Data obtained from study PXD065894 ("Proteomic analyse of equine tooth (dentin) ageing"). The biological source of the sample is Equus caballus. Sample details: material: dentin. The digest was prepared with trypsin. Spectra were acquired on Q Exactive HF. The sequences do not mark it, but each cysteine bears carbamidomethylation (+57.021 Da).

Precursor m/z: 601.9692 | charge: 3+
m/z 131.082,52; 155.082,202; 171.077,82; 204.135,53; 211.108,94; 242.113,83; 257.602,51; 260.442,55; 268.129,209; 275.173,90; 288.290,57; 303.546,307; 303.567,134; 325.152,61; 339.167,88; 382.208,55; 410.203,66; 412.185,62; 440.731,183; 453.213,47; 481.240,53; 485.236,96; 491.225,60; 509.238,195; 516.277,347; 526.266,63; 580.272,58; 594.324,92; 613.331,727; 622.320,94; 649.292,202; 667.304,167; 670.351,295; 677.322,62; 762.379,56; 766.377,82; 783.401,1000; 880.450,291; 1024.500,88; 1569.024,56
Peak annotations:
y(2) +GK: 204.135
y(3) +A: 275.173
y(6) +P(+15.99)GA: 516.277
y(7) +P: 613.331
y(8) +G: 670.351
y(9) +P(+15.99): 783.401
y(10) +P: 880.450
y(10)++: 440.731
y(12) +SG: 1024.500
b(8): 667.304
y(9)-NH3: 766.377
b(8)-H2O: 649.292
b(9)-H2O: 762.379
a(2): 131.082
internal GP: 155.082
internal P(+15.99)G: 171.077
internal PP(+15.99): 211.108
internal GPS: 242.113
internal GPP(+15.99): 268.129
internal GPP(+15.99)G: 325.152
internal PP(+15.99)GA: 339.167
internal PP(+15.99)GAA: 410.203
internal P(+15.99)GPSG: 412.185
internal PP(+15.99)GPSG: 509.238
Possible identities:
1. TGPP(+15.99)GPSGISGPP(+15.99)GPP(+15.99)GAAGK (low, 45%)
2. TGPPGP(+15.99)SGISGPP(+15.99)GPP(+15.99)GAAGK (very low, 25%)
The site of the modification is ambiguous.
Precursor neutral mass: 1802.886 Da